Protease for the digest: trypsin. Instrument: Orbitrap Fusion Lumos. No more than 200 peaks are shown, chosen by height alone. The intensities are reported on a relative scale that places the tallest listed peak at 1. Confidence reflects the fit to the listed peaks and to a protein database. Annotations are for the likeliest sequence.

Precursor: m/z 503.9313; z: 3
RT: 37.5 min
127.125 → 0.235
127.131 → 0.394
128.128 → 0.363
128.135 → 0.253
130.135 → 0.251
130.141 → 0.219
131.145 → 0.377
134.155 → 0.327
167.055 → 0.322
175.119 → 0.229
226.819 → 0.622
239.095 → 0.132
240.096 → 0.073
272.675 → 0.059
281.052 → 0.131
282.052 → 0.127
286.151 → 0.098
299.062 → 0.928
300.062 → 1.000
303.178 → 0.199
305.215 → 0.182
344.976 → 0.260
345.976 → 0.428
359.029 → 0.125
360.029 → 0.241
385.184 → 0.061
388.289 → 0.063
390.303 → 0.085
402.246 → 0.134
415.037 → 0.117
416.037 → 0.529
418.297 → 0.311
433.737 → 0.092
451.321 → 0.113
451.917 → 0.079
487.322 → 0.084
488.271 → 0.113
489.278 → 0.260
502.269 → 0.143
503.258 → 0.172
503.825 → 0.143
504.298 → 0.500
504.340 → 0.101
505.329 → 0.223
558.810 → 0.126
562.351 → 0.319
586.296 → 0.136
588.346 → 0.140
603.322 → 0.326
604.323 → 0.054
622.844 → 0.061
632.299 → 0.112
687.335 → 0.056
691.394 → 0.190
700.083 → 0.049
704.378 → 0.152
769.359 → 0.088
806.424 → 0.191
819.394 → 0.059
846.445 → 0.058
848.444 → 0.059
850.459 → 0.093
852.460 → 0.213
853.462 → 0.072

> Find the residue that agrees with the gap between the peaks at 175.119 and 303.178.
Here the gap is 128.059, a match for glutamine (Q) with its residue mass of 128.059.

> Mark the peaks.
y1 (175.119) | y2 (303.178) | y3 (402.246) | y4 (489.278) | y5 (603.322) | y7 (819.394) | b1 (418.297) | b3 (562.351) | b4 (691.394) | b5 (806.424) | y2-NH3 (286.151) | y5-NH3 (586.296) | b2-H2O (487.322) | a1 (390.303) | intact tag (305.215) | reporter ion (127.125) | reporter ion (127.131) | reporter ion (128.128) | reporter ion (128.135) | reporter ion (130.135) | reporter ion (130.141) | reporter ion (131.145) | reporter ion (134.155) | y5 iso1 (604.323)

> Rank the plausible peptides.
#1 (+304.21)-LSGEDTNSVQR: almost certain, 99%

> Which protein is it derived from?
Uncharacterized protein (Bd0895, Q6MPG0), residues 619 to 629.

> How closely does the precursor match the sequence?
Computed m/z 503.9325, giving -2.3 ppm error.